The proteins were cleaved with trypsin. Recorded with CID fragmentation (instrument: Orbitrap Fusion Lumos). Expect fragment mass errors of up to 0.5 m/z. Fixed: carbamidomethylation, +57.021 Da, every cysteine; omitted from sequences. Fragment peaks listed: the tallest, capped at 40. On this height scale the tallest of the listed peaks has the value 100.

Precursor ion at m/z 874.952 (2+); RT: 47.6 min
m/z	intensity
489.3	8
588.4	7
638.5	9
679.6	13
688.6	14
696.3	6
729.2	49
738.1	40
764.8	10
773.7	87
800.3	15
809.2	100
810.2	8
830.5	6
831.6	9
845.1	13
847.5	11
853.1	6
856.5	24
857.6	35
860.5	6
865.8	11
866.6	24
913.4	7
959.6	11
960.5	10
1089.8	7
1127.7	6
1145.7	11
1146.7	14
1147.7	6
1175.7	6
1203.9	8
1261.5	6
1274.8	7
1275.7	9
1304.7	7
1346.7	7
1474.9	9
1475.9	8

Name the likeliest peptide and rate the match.
LHNSITGHVSVETVAAN
P(correct): 0.99

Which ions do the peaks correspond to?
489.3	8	unknown
588.4	7	unknown
638.5	9	a6
679.6	13	unknown
688.6	14	b13(2+)
696.3	6	unknown
729.2	49	unknown
738.1	40	b14(2+)
764.8	10	unknown
773.7	87	b15(2+)
800.3	15	unknown
809.2	100	b16(2+)
810.2	8	unknown
830.5	6	unknown
831.6	9	unknown
845.1	13	unknown
847.5	11	unknown
853.1	6	unknown
856.5	24	unknown
857.6	35	unknown
860.5	6	b8
865.8	11	prec-H2O(2+)
866.6	24	unknown
913.4	7	unknown
959.6	11	b9
960.5	10	unknown
1089.8	7	unknown
1127.7	6	b11-H2O
1145.7	11	b11
1146.7	14	unknown
1147.7	6	unknown
1175.7	6	unknown
1203.9	8	unknown
1261.5	6	unknown
1274.8	7	b12
1275.7	9	unknown
1304.7	7	unknown
1346.7	7	unknown
1474.9	9	b14
1475.9	8	b14 13C

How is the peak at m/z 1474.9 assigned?
You are looking at b14 at m/z 1474.9, which corresponds to the first 14 residues (LHNSITGHVSVETV), charge 1+.

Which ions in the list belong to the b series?
b8, b9, b11, b12, b13, b14, b15 and b16.